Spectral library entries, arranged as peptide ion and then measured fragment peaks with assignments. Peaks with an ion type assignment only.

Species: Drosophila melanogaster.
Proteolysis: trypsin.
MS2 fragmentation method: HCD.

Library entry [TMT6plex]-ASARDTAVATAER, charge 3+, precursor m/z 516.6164
112.087 21 immonium R-NH3
145.097 8 int TA-CO
155.082 5 int TA-H2O
158.093 22 y1-NH3
159.077 7 int SA
171.113 5 int AV
173.092 15 int TA
175.119 100 y1
201.087 8 int AE
230.170 18 intact tag
287.135 13 y2-NH3
301.207 7 b1
308.193 11 b4++
358.173 9 y3-NH3
365.707 24 b5++
375.200 9 y3
388.240 14 b2
407.718 6 b6-NH3++
416.230 7 b6++
431.282 5 a3
451.749 21 b7++
459.278 16 b3
476.247 20 y4
501.284 30 b8++
510.613 8 prec-H2O+++
536.803 34 b9++
547.285 53 y5
578.321 26 b10-H2O++
587.326 27 b10++
598.352 14 b4-NH3
622.845 16 b11++
624.321 7 y12++
646.353 34 y6
687.368 6 b12++
713.380 35 b5-NH3
717.391 23 y7
814.428 20 b6-NH3
818.439 26 y8
885.465 20 b7-NH3
933.467 20 y9
Confidence: high, 99%

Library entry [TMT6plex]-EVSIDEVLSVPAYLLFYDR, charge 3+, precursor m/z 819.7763
120.081 76 immonium F
136.076 56 immonium Y
158.093 18 y1-NH3
175.119 44 y1
230.171 69 intact tag
332.161 22 int PAY
545.314 26 b3
658.398 12 b4
773.428 51 b5
826.452 14 y6
902.469 100 b6
989.511 11 y7
1001.538 25 b7
1157.602 64 y9
Confidence: high, 99%

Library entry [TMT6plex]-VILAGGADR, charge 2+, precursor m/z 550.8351
112.087 12 immonium R-NH3
158.093 31 y1-NH3
175.119 100 y1
230.170 83 intact tag
273.120 7 y2-NH3
301.244 31 a1
329.239 57 b1
414.329 5 a2
442.324 39 b2
475.227 5 y5
541.832 4 prec-H2O++
546.263 7 y6
555.409 16 b3
626.445 6 b4
642.321 8 y7-NH3
659.348 18 y7
683.469 5 b5
740.489 9 b6
772.433 41 y8
926.557 4 b8
Confidence: high, 99%

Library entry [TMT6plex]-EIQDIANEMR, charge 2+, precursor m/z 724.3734
112.087 6 immonium R-NH3
157.134 6 int IA-CO
158.093 15 y1-NH3
175.119 41 y1
185.129 7 int IA
186.087 5 int AN
230.170 100 intact tag
244.093 11 int QD
289.134 10 y2-NH3
306.160 39 y2
331.218 20 a1
357.178 8 int IQD
359.214 30 b1
444.303 10 a2
472.298 17 b2
532.222 6 y4-NH3
600.358 11 b3
620.283 7 y5
715.385 70 b4
733.368 42 y6
828.469 13 b5
848.393 7 y7
899.508 14 b6
976.456 7 y8
1013.551 9 b7
1089.539 17 y9
1142.595 7 b8
Confidence: high, 99%

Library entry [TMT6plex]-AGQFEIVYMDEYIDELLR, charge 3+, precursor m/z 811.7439
102.055 18 immonium E
104.053 9 immonium M
120.081 39 immonium F
136.076 85 immonium Y
175.119 49 y1
229.118 12 int ID
230.170 29 intact tag
245.077 35 int DE
358.228 9 b2
401.287 13 y3
458.292 14 a3
486.288 52 b3
530.329 30 y4
605.361 14 a4
633.356 34 b4
645.357 14 y5
734.403 36 a5
762.399 100 b5
875.482 29 b6
921.504 16 y7
Confidence: high, 99%